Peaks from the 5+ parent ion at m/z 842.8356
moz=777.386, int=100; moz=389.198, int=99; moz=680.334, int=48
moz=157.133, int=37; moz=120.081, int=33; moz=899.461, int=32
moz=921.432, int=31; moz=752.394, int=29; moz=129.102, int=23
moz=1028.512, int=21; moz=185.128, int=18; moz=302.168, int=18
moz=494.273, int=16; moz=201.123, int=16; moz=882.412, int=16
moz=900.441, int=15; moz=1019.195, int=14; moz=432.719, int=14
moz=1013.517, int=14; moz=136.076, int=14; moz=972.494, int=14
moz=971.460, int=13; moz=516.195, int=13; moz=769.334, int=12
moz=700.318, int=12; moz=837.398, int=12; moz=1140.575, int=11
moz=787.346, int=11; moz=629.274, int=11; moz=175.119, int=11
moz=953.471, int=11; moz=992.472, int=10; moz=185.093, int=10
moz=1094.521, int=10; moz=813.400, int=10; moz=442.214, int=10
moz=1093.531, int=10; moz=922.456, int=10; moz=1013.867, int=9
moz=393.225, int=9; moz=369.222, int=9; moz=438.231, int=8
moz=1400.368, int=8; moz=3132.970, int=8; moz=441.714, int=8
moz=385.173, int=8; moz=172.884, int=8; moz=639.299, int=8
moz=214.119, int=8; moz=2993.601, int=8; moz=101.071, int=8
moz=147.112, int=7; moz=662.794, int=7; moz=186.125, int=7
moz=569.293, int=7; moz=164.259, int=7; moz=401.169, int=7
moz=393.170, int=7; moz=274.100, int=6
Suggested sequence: ALPSSEDLASLAPDLDKITESLSLLKDFFTAGSPGETAFR (90%)
Modifications: none | Molecular formula: C188H297N45O64 | Calculated monoisotopic mass: 4209.1369 Da | Explained intensity: 61% | Bond coverage: 15 of 39 | Measured neutral mass: 4209.142 Da
Ions assigned: y1 175.119; y3 393.225; y4 494.273; y6 680.334; y7 777.386; y7^2 389.198; y8^2 432.719; y9 921.432; y10 992.472; y11 1093.531; y18^2 972.494; y28^3 1019.195; b2 185.128; b7 700.318; b8 813.400; b10 971.460; b5-H2O 438.231; b10-H2O 953.471; a2 157.133; int. PS 185.093; int. SL 201.123; int. PGET 385.173; int. PSSE 401.169; int. PSSED 516.195; int. PDLDK 569.293; int. PSSEDL 629.274; immonium F 120.081

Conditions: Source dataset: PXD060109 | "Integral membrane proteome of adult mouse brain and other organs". Organism: Mus musculus. Sample details: genotype: wild type; material: forebrain; extract: integral membrane fraction (carbonate-extracted); time: adult. Digestion of the proteins employed trypsin.